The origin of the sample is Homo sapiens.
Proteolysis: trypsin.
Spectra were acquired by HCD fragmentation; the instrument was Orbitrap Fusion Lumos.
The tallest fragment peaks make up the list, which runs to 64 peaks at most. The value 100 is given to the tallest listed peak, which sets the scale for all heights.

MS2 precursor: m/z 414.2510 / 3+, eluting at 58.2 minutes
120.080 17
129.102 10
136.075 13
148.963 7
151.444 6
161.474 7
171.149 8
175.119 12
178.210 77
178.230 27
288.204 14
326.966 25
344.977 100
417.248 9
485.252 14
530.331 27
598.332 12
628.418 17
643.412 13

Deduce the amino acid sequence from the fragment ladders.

Precursor at m/z 414.2510 and 3+, hence neutral mass 1239.731 Da.

Reading from the C-terminal end, the y series starts at water plus a proton (19.018):
y1 175.119: +156.101 = R
y2 288.204: +113.085 = L/I
y3 417.248: +129.044 = E
y4 530.331: +113.083 = L/I
y5 643.412: +113.081 = L/I
MH+ - last y ion: 597.33 = an open gap

With a proton (1.007) as the starting point, the b ladder from the N-terminus reads:
b ion 485.252: +484.245 = an open gap
b ion 598.332: +113.080 = L/I

That gives [484.245]LLLELR; these steps do not settle the rest. Any L could be I.

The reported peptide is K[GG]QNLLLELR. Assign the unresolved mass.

- K[GG]QN: calculated 484.239, observed 484.245
The whole peptide comes to 1239.730 Da, against 1239.731 measured.

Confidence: 0.99
Peaks accounted for:
mz,ion
175.12,y1
288.20,y2
417.25,y3
485.25,b3
530.33,y4
598.33,b4
643.41,y5